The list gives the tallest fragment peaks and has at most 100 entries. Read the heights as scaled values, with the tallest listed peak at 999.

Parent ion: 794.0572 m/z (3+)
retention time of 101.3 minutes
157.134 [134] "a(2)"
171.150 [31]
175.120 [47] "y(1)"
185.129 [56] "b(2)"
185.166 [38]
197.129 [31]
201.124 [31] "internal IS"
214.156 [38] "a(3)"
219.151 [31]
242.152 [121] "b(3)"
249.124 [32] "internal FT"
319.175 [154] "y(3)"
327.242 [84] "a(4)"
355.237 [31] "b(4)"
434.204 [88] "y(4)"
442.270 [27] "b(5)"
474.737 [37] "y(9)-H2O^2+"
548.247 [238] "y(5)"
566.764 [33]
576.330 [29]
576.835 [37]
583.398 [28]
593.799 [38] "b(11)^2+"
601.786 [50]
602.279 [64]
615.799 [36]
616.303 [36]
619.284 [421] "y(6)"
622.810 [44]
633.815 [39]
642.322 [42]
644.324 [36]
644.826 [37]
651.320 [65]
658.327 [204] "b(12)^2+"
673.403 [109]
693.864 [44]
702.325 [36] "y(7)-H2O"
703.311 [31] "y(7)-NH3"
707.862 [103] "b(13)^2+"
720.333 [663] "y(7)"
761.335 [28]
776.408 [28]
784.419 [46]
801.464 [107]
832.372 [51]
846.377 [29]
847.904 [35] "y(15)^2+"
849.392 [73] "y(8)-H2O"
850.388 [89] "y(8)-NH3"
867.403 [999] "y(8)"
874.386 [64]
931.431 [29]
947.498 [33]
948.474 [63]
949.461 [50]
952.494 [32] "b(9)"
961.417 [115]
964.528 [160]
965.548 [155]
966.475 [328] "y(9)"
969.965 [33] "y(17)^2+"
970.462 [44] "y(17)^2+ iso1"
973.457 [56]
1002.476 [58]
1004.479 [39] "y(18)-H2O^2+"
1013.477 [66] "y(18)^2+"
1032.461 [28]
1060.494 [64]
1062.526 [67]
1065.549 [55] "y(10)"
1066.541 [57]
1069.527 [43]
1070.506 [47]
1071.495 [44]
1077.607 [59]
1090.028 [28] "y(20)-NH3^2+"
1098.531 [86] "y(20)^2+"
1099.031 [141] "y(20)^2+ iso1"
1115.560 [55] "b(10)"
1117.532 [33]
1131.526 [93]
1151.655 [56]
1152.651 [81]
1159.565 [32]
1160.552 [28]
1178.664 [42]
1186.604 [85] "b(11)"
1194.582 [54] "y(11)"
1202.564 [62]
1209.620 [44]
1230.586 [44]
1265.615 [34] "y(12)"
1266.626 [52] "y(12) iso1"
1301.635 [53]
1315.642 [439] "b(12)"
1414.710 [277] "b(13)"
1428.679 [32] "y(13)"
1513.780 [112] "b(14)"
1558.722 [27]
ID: ALGISPFHEYAEVVFTANDSGR
Assignment confidence: 99%
Theoretical neutral mass: 2379.1495 Da
Precursor error: +0.1 ppm
Intensity explained: 66%
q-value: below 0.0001

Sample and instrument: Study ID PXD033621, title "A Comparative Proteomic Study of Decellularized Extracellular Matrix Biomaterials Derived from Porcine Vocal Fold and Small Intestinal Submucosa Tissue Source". Species of origin: Sus scrofa. Recorded for this sample: material: vocal fold; treatment: native (not decellularized). The digestion used trypsin. Spectra were acquired on Orbitrap Fusion.